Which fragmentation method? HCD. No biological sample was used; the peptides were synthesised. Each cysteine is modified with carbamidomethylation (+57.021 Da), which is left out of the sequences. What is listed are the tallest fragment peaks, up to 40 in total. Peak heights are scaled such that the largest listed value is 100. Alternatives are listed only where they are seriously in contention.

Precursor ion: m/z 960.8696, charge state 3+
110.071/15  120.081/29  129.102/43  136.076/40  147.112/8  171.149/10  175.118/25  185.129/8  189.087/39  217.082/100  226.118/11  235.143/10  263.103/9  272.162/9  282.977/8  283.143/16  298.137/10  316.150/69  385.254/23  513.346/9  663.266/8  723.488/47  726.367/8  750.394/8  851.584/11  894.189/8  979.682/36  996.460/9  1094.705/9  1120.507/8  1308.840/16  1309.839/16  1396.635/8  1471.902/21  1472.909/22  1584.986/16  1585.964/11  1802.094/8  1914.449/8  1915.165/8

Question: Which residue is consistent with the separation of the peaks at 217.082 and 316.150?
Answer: Difference 99.068, in line with valine (V) (residue mass 99.068).

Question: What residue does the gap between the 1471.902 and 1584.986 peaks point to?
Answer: With a residue mass of 113.084, leucine or isoleucine (L/I) matches the gap of 113.084.

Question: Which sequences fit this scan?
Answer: SEVVYFDGQSALLYTLDKKPLKPIR [almost certain]

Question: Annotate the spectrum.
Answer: 175.12 (y1), 385.25 (y3), 513.35 (y4), 723.49 (y6), 851.58 (y7), 979.68 (y8), 1094.71 (y9), 1308.84 (y11), 1471.90 (y12), 1584.99 (y13), 217.08 (b2), 316.15 (b3), 298.14 (b3-H2O), 189.09 (a2), 185.13 (AL internal), 263.10 (FD internal), 272.16 (SAL internal), 120.08 (imm(F)), 136.08 (imm(Y)), 1309.84 (y11 iso1), 1472.91 (y12 iso1)

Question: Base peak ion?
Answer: The ion b2 accounts for m/z 217.082: the first 2 residues (SE), charge 1+.

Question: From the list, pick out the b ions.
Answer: b2 and b3.

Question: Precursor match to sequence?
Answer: The m/z should be 960.8672 in theory, so the error is +2.5 ppm.